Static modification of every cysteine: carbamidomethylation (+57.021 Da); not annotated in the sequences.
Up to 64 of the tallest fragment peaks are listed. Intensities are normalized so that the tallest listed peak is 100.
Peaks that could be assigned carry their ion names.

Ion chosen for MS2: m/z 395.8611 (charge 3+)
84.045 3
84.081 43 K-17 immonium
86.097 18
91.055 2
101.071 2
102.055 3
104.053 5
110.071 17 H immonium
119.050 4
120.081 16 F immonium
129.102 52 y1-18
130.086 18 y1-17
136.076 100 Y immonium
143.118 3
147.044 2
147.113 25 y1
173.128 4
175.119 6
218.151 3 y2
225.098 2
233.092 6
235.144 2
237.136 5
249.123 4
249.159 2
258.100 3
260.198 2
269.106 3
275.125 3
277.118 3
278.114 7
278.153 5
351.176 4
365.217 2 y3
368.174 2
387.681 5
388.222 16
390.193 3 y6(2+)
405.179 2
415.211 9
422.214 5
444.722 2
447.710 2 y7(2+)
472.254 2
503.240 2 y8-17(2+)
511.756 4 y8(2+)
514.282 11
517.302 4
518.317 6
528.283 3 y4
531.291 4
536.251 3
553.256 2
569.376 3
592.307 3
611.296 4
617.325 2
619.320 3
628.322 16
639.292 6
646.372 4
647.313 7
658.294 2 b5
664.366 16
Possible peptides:
1) YKDNHYFAK (very high, 99%)
Modified residues: none
Chemical formula: C56H76N14O15
Error: +0.0 ppm
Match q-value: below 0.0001
Residues the ladder does not order: N4-H5

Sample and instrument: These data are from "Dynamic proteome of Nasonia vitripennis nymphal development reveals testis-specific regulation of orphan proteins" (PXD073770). Origin (species): Nasonia vitripennis. The enzyme used for digestion was trypsin. The measurements were made on Q Exactive HF.